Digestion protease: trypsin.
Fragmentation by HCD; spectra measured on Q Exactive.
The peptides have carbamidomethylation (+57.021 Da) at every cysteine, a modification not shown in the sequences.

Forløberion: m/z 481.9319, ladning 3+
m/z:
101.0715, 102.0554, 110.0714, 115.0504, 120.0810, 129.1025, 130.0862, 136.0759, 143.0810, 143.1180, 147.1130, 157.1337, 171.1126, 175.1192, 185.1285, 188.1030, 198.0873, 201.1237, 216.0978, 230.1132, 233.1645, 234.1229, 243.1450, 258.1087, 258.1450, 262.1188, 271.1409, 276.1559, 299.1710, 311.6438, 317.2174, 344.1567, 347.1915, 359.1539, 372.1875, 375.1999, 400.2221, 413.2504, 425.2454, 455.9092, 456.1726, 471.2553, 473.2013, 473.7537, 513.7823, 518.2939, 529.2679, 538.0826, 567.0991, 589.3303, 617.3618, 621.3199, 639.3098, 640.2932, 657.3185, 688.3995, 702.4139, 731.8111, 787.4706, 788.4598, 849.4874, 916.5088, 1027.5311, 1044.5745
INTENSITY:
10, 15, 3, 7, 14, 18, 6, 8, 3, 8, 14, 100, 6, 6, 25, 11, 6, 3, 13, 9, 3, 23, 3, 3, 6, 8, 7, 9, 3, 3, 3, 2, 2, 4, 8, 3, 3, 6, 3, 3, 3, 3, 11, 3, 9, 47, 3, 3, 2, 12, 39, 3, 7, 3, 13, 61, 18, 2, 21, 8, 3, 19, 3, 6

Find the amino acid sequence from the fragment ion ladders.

Neutral mass 1442.774 Da (precursor m/z 481.9319, 3+).

Starting from water plus a proton (19.018), the y series reads from the C-terminus:
y1 147.1130: +128.0952 = K
y2 276.1559: +129.0429 = E
y 518.2939: +242.1380 = a mass that would fit E + L/I, or K + N
y 617.3618: +99.0679 = V
y 688.3995: +71.0377 = A
y 787.4706: +99.0711 = V
y 916.5088: +129.0382 = E
y 1044.5745: +128.0657 = Q
End of the y ladder to MH+: 399.21 = a gap, left open

b series, read from the N-terminus, starting from a proton (1.007):
b2 185.1285: +184.1212 = a mass that would fit A + L/I
b3 299.1710: +114.0425 = N
b4 400.2221: +101.0511 = T
b6 657.3185: +257.0964 = a mass that would fit C(+57.02) + P, or E + Q

From these steps alone: <gap 184.1212>NTQEVAV<gap 242.1380>EK.

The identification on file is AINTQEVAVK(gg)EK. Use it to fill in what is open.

AI accounts for the 184.1212 gap (calc. 184.121).
K(gg) accounts for the 242.1380 gap (calc. 242.138).
Peptide mass: 1442.773 Da (calculated).

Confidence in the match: confident
Fragment ions: 157.13 = a2 | 688.40 = y5 | 518.29 = y3 | 617.36 = y4 | 185.13 = b2 | 787.47 = y6 | 916.51 = y7 | 129.10 = y1-H2O | 102.06 = imm(E) | 147.11 = y1 | 216.10 = internal NT | 657.32 = b6 | 188.10 = internal NT-CO | 473.20 = internal NTQE | 101.07 = imm(Q) | 230.11 = internal TQ | 513.78 = y8-H2O²⁺ | 276.16 = y2 | 372.19 = internal K(gg)E | 143.12 = internal VA-CO | 639.31 = b6-H2O | 130.09 = y1-NH3 | 171.11 = internal VA | 198.09 = internal NT-H2O | 258.15 = y2-H2O | 413.25 = internal AVK(gg) | 1044.57 = y8 | 359.15 = internal TQE | 640.29 = b6-NH3 | 400.22 = b4 | 258.11 = internal QE | 299.17 = b3 | 471.26 = internal VK(gg)E | 344.16 = internal NTQ